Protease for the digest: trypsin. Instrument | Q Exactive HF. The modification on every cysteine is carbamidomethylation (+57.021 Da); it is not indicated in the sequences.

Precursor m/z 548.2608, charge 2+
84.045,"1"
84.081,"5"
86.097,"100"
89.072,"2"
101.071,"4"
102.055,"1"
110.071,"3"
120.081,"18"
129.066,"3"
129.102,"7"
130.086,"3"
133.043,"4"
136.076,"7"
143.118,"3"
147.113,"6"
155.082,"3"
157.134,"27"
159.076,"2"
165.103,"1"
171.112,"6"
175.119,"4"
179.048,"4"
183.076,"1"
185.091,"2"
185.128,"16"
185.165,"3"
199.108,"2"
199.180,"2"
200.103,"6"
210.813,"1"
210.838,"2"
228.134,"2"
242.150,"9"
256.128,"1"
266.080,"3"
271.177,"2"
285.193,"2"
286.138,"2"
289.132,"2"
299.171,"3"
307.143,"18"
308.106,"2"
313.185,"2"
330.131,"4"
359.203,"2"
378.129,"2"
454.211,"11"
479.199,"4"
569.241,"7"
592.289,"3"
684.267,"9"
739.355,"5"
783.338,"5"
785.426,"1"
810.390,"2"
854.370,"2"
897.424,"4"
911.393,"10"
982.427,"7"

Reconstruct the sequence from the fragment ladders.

With m/z 548.2608 and charge 2+, the precursor has a neutral mass of 1094.507 Da.

The y series is read from the C-terminus and starts from water plus a proton (19.018):
y1 147.113: +128.095 = K
y2 307.143: +160.030 = C(+57.02)
y3 454.211: +147.068 = F
y4 569.241: +115.030 = D
y5 684.267: +115.026 = D
y6 783.338: +99.071 = V
y7 854.370: +71.032 = A
y8 911.393: +57.023 = G
y9 982.427: +71.034 = A
From the last y ion to the intact peptide (MH+): 113.09 = L/I

We read the b series from the N-terminus, starting from a proton (1.007):
b2 185.128: +184.121 = tentatively A + L/I, order unknown
b3 242.150: +57.022 = G
b4 313.185: +71.035 = A

The spectrum matches IAGAVDDFCK, whose calculated mass is 1094.507 Da. The masses do not tell L from I, so that choice is not read from the ladders.

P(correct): 0.99
Peaks accounted for:
- 84.081: immonium K-NH3
- 86.097: immonium L/I
- 101.071: int AG-CO
- 120.081: immonium F
- 129.066: int AG
- 129.102: y1-H2O
- 130.086: y1-NH3
- 133.043: immonium C(cam)
- 143.118: int AV-CO
- 147.113: y1
- 157.134: a2
- 171.112: int AV
- 185.128: b2
- 200.103: int AGA
- 228.134: int GAV
- 242.150: b3
- 285.193: a4
- 286.138: int AVD
- 289.132: y2-H2O
- 299.171: int AGAV
- 307.143: y2
- 308.106: int FC
- 313.185: b4
- 330.131: int VDD
- 378.129: int DDF
- 454.211: y3
- 569.241: y4
- 684.267: y5
- 783.338: y6
- 854.370: y7
- 911.393: y8
- 982.427: y9